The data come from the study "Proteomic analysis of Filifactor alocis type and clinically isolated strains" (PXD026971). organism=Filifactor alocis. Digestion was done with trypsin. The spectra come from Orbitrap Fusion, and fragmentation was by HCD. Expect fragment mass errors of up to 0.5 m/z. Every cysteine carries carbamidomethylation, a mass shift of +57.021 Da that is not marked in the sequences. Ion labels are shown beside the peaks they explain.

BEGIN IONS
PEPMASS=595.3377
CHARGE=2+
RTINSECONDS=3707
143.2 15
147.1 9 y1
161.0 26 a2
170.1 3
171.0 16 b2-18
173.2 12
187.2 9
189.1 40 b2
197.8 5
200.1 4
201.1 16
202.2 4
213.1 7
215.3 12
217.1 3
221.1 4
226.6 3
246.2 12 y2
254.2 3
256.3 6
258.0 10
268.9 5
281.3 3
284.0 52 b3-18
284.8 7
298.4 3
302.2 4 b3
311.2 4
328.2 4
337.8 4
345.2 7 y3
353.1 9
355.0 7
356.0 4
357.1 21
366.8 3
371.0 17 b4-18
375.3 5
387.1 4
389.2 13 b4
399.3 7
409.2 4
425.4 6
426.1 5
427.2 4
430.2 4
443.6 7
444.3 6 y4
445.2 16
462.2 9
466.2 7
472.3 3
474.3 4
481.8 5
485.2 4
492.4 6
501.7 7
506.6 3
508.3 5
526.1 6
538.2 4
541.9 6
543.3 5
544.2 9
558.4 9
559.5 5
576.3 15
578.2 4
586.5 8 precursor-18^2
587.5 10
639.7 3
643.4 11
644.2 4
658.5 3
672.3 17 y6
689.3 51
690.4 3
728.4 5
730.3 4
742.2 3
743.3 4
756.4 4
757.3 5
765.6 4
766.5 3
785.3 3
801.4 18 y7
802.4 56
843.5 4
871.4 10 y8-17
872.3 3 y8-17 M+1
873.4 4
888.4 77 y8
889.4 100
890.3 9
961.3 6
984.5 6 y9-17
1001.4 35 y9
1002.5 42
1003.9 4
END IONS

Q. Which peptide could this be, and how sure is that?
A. STLSEDIVVVK - 99%